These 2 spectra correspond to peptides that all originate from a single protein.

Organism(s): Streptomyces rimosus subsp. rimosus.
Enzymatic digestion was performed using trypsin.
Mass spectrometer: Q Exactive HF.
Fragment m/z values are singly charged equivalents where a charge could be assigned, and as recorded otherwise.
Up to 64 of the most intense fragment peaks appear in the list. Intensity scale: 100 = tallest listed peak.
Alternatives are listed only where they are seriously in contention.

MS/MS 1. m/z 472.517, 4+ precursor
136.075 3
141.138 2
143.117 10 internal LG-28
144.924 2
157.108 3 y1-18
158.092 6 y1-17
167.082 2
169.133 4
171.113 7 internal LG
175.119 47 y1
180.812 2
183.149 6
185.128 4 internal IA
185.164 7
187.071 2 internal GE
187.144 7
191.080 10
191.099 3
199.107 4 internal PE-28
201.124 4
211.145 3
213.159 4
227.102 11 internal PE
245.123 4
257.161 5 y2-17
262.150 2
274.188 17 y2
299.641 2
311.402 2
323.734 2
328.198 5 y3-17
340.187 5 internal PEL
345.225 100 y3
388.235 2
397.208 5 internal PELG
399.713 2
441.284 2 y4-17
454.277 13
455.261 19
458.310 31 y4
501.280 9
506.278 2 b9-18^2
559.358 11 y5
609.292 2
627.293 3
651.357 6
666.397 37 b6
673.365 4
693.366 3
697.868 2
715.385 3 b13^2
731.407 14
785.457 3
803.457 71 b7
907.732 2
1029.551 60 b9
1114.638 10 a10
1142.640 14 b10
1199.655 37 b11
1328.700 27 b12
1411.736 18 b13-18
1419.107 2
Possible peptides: {"RPVVVDHPELGETIAVR": "confident, 99%"}

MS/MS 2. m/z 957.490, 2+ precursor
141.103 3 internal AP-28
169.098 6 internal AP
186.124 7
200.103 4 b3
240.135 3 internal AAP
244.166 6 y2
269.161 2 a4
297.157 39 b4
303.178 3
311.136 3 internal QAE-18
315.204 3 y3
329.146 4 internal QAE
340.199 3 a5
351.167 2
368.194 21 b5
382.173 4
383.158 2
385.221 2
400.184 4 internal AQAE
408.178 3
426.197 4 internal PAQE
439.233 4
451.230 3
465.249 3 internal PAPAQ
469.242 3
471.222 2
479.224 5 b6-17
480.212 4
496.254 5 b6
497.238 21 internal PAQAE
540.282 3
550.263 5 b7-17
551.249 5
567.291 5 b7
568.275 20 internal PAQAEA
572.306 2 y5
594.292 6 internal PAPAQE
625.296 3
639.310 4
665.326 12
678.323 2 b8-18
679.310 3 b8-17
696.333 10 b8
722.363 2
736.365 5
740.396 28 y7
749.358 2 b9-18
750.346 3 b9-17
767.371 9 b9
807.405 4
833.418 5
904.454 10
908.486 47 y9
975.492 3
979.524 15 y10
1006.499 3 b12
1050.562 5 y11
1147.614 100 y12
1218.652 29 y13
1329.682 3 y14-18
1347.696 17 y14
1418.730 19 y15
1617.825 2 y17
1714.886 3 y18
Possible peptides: {"GAAPAQAEAPAAPAPAQEAPK": "confident, 99%"}

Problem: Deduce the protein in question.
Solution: Dihydrolipoamide acetyltransferase component of pyruvate dehydrogenase complex (dlaT, A0ABY3Z7Y8).

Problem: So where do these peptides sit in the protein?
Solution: GAAPAQAEAPAAPAPAQEAPK (219-239), RPVVVDHPELGETIAVR (552-568).

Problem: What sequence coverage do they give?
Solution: Residue count: 38 covered of 609 total (6%).